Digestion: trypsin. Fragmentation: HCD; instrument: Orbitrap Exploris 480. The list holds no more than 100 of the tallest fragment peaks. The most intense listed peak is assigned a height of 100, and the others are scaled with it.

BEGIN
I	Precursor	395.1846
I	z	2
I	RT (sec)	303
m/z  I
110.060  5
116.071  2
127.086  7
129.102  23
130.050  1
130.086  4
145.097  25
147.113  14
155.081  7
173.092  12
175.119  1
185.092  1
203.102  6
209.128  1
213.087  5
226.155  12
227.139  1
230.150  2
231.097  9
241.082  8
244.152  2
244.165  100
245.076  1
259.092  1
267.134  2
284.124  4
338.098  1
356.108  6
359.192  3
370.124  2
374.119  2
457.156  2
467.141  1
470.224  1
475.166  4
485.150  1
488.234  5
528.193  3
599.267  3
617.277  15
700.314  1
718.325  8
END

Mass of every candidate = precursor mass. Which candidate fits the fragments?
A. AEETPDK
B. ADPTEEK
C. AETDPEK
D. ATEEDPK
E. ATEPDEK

Pick D, ATEEDPK. Series b and y, matched ions: 3 for A, 3 for B, 3 for C, 7 for D and 5 for E.

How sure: 0.99
Assignments:
129.102 → y(1)-H2O
130.086 → y(1)-NH3
145.097 → a(2)
147.113 → y(1)
155.081 → b(2)-H2O
173.092 → b(2)
185.092 → int DP-CO
203.102 → int TE-CO
213.087 → int DP
226.155 → y(2)-H2O
227.139 → y(2)-NH3
231.097 → int TE
241.082 → int EE-H2O
244.165 → y(2)
245.076 → int ED
259.092 → int EE
284.124 → b(3)-H2O
356.108 → int EED-H2O
359.192 → y(3)
374.119 → int EED
470.224 → y(4)-H2O
475.166 → int TEED
488.234 → y(4)
528.193 → b(5)-H2O
599.267 → y(5)-H2O
617.277 → y(5)
700.314 → y(6)-H2O
718.325 → y(6)